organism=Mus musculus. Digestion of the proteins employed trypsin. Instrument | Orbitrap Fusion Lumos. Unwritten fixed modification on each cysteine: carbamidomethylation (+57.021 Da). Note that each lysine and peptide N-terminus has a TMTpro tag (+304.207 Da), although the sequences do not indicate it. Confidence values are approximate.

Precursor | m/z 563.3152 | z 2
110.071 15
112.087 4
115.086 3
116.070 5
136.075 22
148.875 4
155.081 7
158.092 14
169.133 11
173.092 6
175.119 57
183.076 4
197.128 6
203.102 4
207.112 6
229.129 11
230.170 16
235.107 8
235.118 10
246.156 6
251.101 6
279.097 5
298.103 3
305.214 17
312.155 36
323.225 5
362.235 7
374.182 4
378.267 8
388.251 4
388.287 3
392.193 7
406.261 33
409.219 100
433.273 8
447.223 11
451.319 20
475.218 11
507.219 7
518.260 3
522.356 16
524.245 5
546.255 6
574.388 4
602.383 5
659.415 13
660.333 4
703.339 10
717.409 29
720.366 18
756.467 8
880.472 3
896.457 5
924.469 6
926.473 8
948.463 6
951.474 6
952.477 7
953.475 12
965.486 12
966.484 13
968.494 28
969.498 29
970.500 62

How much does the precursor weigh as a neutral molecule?
Subtract 1.00728 from the m/z and multiply the result by 2: 1124.616 Da.

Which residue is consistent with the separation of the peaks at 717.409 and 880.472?
The gap amounts to 163.063; the matching residue is tyrosine (Y) at residue mass 163.063.

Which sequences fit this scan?
TPVDYAR (0.99)

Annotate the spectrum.
112.087	immonium R-NH3
136.075	immonium Y
158.092	y1-NH3
169.133	int. PV-CO
175.119	y1
197.128	int. PV
207.112	int. YA-CO
229.129	y2-NH3
235.107	int. YA
246.156	y2
251.101	int. DY-CO
279.097	int. DY
305.214	cleaved tag
312.155	int. PVD
378.267	a1
392.193	y3-NH3
406.261	b1
409.219	y3
475.218	int. PVDY
507.219	y4-NH3
524.245	y4
546.255	int. PVDYA
574.388	a3
602.383	b3
703.339	y6-NH3
717.409	b4
720.366	y6
880.472	b5

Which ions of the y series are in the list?
y1, y2, y3, y4 and y6.

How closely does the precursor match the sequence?
The calculated m/z is 563.3148, so the error is +0.7 ppm.